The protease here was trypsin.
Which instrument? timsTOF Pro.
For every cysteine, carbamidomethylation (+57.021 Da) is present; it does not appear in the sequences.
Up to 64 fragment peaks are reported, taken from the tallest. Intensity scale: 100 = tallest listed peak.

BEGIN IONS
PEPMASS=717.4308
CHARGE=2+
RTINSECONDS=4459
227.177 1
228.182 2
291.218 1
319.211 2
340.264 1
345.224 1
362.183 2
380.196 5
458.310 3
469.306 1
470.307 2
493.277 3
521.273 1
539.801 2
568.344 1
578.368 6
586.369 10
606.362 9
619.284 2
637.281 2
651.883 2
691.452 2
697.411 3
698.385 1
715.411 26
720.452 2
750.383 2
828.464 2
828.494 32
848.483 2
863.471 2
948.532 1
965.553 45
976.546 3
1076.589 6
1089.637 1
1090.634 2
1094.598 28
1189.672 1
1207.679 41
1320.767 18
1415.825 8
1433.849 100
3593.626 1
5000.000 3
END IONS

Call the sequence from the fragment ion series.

The 2+ precursor ion, m/z 717.4308, has neutral mass 1432.847 Da.

Reading the y ions from the C-terminus, with water plus a proton (19.018) as the start:
y? 345.224: +326.206 = a stretch that the mass alone does not identify
y? 458.310: +113.086 = L/I
y? 586.369: +128.059 = Q
y? 715.411: +129.042 = E
y? 828.494: +113.083 = L/I
y? 965.553: +137.059 = H
y? 1094.598: +129.045 = E
y? 1207.679: +113.081 = L/I
y? 1320.767: +113.088 = L/I
The last y ion falls 113.09 short of MH+, which corresponds to L/I

b ions in order from the N-terminus, measured from a proton (1.007):
b2 227.177: +226.170 = maybe L/I + L/I
b3 340.264: +113.087 = L/I
b4 469.306: +129.042 = E
b5 606.362: +137.056 = H
b7 848.483: +242.121 = perhaps E + L/I, or K + N, or N + Q (order unknown)
b8 976.546: +128.063 = Q
b9 1089.637: +113.091 = L/I
From the end of the b ladder to the whole peptide (MH+, less water): 326.21 = a stretch that the mass alone does not identify

So far the sequence reads LLLEHLEQL<326.206>, with masses in place of the unread parts. Mass does not tell L from I, so L stands for either.

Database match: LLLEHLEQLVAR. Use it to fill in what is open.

- VAR: calculated 326.207, observed 326.206
Calculated mass 1432.840 Da; observed 1432.847 Da.

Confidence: 99%
Annotation:
- 1433.849: prec
- 965.553: y8
- 1207.679: y10
- 828.494: y7
- 1094.598: y9
- 715.411: y6
- 1320.767: y11
- 586.369: y5
- 606.362: b5
- 578.368: a5
- 1076.589: y9-H2O
- 380.196: internal-LEH
- 458.310: y4
- 493.277: internal-LLEH
- 976.546: b8
- 697.411: y6-H2O
- 848.483: b7
- 362.183: internal-LEH-H2O
- 651.883: y11-H2O++
- 345.224: y3
- 227.177: b2
- 469.306: b4
- 340.264: b3
- 1189.672: y10-H2O
- 698.385: y6-NH3
- 1089.637: b9
- 948.532: y8-NH3